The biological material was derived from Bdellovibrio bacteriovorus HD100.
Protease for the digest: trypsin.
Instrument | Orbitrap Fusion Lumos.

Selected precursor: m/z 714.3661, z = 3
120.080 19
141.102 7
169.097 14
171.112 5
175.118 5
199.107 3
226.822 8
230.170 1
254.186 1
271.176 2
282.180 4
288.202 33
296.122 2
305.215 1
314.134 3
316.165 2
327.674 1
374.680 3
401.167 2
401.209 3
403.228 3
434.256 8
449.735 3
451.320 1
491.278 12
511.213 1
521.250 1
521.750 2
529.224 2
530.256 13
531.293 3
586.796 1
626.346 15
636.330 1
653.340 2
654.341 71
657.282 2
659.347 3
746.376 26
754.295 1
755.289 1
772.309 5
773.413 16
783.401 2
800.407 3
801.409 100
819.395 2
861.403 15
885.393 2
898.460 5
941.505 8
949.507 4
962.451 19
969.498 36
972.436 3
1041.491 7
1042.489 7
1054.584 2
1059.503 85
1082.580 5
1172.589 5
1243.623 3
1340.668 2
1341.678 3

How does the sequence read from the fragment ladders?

Precursor (3+) at m/z 714.3661: neutral mass 2140.076 Da.

y series, read from the C-terminus, beginning at water plus a proton (19.018):
y1 175.118: +156.100 = R
y2 288.202: +113.084 = L/I
y3 403.228: +115.026 = D
y5 659.347: +256.119 = perhaps Q + Q
y6 746.376: +87.029 = S
y7 861.403: +115.027 = D
y8 962.451: +101.048 = T
y9 1059.503: +97.052 = P
y10 1172.589: +113.086 = L/I
y11 1243.623: +71.034 = A
y12 1340.668: +97.045 = P
Step from the last y ion to MH+: 800.42 = a gap, not read here

b ions in order from the N-terminus, measured from a proton (1.007):
b1 434.256: +433.249 = E with the terminal +304.21
b2 491.278: +57.022 = G
b3 654.341: +163.063 = Y
b4 801.409: +147.068 = F
b5 898.460: +97.051 = P
b6 969.498: +71.038 = A
b7 1082.580: +113.082 = L/I

Together the steps give [+304.2071]-EGYFPALPTDS<gap 256.119>DLR, with each open stretch written as its mass. Read L as L or I.

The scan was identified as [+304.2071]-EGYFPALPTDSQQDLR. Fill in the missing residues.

256.119: QQ, 256.117 by calculation
Calculated mass 2140.076 Da; observed 2140.076 Da.

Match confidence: very strong
Peak annotations: 120.080 [F immonium]; 141.102 [internal PA-CO]; 169.097 [internal PA]; 171.112 [internal PT-CO]; 175.118 [y1]; 199.107 [internal PT]; 271.176 [y2-NH3]; 282.180 [internal PAL]; 288.202 [y2]; 296.122 [internal PTD-H2O]; 305.215 [intact tag]; 314.134 [internal PTD]; 316.165 [internal FPA]; 401.167 [internal PTDS]; 403.228 [y3]; 434.256 [b1]; 491.278 [b2]; 521.250 [y9-H2O^2]; 529.224 [internal PTDSQ]; 530.256 [y9^2]; 586.796 [y10^2]; 626.346 [a3]; 636.330 [b3-H2O]; 654.341 [b3]; 657.282 [internal PTDSQQ]; 659.347 [y5]; 746.376 [y6]; 773.413 [a4]; 783.401 [b4-H2O]; 801.409 [b4]; 861.403 [y7]; 898.460 [b5]; 941.505 [a6]; 962.451 [y8]; 969.498 [b6]; 1041.491 [y9-H2O]; 1042.489 [y9-H2O 13C]; 1054.584 [a7]; 1059.503 [y9]; 1082.580 [b7]; 1172.589 [y10]; 1243.623 [y11]; 1340.668 [y12]